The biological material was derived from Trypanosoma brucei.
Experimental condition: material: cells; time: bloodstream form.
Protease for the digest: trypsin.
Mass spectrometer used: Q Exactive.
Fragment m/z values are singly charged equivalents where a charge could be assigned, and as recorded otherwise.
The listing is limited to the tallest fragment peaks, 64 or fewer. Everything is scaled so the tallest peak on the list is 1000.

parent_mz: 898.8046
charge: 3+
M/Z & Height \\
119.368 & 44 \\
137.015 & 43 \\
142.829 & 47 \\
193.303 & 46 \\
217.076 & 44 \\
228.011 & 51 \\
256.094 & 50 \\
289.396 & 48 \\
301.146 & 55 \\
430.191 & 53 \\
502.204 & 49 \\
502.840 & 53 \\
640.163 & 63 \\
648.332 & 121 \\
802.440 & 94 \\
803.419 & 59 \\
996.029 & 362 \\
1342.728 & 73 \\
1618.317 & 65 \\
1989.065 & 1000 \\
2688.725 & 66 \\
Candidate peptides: {"DSAVGYLPPLGPADPLDTIPFFVHR": "weak, 60%"}
Neutral mass: 2693.392 Da
Marked peaks:
- y18+, 1989.07
- y6+, 802.44
- b5+, 430.19
- b3-H2O+, 256.09